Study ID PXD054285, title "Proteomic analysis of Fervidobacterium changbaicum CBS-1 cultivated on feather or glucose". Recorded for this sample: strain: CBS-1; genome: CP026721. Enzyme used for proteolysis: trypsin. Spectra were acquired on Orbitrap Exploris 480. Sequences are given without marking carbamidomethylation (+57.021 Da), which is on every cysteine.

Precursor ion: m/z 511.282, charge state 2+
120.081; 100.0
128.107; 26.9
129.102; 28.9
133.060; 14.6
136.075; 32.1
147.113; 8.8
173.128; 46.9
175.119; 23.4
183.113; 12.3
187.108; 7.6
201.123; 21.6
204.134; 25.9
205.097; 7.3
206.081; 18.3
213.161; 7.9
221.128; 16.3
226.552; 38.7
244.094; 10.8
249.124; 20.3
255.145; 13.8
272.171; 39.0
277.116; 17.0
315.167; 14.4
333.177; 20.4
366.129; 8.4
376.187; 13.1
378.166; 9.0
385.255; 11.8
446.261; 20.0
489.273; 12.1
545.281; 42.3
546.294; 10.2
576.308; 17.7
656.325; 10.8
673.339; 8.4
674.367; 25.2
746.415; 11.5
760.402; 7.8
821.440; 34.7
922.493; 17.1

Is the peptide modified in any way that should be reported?
No reportable modification.

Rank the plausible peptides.
VTFEVIEGK
Est. probability: 99%

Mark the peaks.
147.113	y1
204.134	y2
333.177	y3
446.261	y4
674.367	y6
821.440	y7
922.493	y8
201.123	b2
576.308	b5
129.102	y1-H2O
187.108	y2-NH3
315.167	y3-H2O
183.113	b2-H2O
173.128	a2
213.161	VI internal
221.128	TF-CO internal
249.124	TF internal
277.116	FE internal
376.187	FEV internal
378.166	TFE internal
489.273	FEVI internal
120.081	imm. F

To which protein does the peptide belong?
Ornithine carbamoyltransferase (argF, A0ABX5QQI8), residues 281 to 289.